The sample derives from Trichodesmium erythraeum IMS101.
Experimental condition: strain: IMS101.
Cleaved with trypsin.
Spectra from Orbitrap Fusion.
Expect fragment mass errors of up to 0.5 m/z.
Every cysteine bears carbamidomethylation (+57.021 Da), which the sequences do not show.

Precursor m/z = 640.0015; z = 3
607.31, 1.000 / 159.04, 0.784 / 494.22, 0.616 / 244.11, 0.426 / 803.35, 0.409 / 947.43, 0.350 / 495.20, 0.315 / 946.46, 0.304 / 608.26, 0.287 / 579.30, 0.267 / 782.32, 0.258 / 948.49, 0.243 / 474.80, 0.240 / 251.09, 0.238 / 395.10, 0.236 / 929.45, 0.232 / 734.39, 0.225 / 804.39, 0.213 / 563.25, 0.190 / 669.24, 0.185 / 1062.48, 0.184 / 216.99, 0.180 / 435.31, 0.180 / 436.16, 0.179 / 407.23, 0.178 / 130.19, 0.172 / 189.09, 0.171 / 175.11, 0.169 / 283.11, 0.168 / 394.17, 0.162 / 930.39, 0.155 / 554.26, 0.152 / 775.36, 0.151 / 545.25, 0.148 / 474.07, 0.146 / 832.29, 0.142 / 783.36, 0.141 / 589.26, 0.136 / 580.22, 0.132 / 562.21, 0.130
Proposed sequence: HLNELPVWFLDFYPK
Probability: 99%
Other possibilities: none close
PTMs: none | Elemental formula: C96H132N20O22 | Calculated monoisotopic mass: 1916.9825 Da | Mass error: +0.1 ppm | Matched intensity: 56% | Organism: Trichodesmium erythraeum | Residues the ladder does not order: H1-L2, N3-E4, P6-V7, P14-K15
Fragment ions: 159.04 imm W | 244.11 y2 | 251.09 b2 | 407.23 y3 | 494.22 b4 | 554.26 y4 | 579.30 a5 | 589.26 b5-H2O | 607.31 b5 | 608.26 b5 isotope | 669.24 y5 | 782.32 y6 | 783.36 y6 isotope | 803.35 b7 | 804.39 b7 isotope | 929.45 y7 | 930.39 y7 isotope